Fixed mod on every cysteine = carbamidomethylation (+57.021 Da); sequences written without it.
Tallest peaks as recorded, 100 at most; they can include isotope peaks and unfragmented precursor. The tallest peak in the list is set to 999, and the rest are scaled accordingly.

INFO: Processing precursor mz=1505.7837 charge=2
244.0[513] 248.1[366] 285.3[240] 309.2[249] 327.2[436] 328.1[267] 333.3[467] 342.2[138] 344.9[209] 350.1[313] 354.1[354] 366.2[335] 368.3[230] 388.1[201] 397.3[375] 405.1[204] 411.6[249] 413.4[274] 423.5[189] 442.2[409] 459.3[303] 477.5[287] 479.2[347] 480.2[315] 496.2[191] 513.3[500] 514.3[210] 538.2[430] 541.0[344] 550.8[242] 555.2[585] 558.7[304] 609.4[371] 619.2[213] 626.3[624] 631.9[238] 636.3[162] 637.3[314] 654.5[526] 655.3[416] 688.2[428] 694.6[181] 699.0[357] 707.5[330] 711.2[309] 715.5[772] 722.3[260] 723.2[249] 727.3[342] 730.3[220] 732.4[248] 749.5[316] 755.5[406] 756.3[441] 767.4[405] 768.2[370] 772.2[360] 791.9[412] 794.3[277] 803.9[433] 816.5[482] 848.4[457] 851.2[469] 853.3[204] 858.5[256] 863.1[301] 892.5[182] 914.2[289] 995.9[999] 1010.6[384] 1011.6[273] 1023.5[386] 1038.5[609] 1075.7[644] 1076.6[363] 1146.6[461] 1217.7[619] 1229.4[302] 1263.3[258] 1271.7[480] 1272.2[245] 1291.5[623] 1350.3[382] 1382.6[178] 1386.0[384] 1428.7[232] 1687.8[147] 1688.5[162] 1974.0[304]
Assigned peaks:
  816.5 y7
  1075.7 y10
  1146.6 y11
  1217.7 y12
  1687.8 y16
  1350.3 y26^2
  555.2 b5
  767.4 b7
  1038.5 b10
  1428.7 y14-NH3
  538.2 b5-NH3
  636.3 b6-H2O
  637.3 b6-NH3
  848.4 b8-H2O
  626.3 a6
  1076.6 y10 M+1
Sequence: LPTENVIVGDLGDLEEVAAGSDLLITNSR
How sure: probable, 90%
PTMs: none; Intensity explained: 22%; Cleavages seen: 9 of 28; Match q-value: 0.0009; Protein: Nitrogenase iron-molybdenum cofactor biosynthesis protein NifE (nifEN, Q9KJL7); Position in protein: 841-869; Taxon: Trichodesmium erythraeum; Precursor neutral mass: 3009.553 Da; Stretches of unproven order: L1-T3, E4-N5, V6-I7, V8-D10, L11-D13, L14-V17, G20-D22, L23-R29

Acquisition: Taxon: Trichodesmium erythraeum IMS101. Recorded for this sample: strain: IMS101. Digested with trypsin. MS instrument: Orbitrap Fusion. Fragment m/z values are accurate only to about 0.5.